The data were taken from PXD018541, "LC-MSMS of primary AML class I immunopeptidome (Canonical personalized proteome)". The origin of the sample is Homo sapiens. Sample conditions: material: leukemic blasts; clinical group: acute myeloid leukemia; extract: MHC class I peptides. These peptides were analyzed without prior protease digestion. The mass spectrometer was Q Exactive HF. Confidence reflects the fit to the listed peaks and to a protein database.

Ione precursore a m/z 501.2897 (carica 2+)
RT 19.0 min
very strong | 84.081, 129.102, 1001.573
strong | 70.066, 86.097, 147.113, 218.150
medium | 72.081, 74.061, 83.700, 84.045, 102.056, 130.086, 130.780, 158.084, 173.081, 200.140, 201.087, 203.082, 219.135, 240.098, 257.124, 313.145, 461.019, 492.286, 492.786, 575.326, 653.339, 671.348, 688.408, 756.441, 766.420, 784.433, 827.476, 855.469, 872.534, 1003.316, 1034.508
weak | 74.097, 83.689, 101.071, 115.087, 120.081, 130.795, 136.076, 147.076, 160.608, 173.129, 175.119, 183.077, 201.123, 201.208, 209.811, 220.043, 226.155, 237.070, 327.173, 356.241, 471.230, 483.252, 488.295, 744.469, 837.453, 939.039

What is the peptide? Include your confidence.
{"EQGRVTIAK": "confident"}

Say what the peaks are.
imm(V) (72.081), imm(T) (74.061), imm(E-H2O) (84.045), imm(K-NH3) (84.081), imm(L/I) (86.097), imm(Q) (101.071), a1 (102.056), y1-H2O (129.102), y1-NH3 (130.086), y1 (147.113), y2-H2O (200.140), y2-NH3 (201.123), y2 (218.150), b2-H2O (240.098), b6-H2O^2 (327.173), b4 (471.230), precursor-H2O^2 (492.286), b6-H2O (653.339), b6 (671.348), y7 (744.469), a7 (756.441), b7-H2O (766.420), b7 (784.433), a8 (827.476), b8-H2O (837.453), b8 (855.469), y8 (872.534), precursor (1001.573)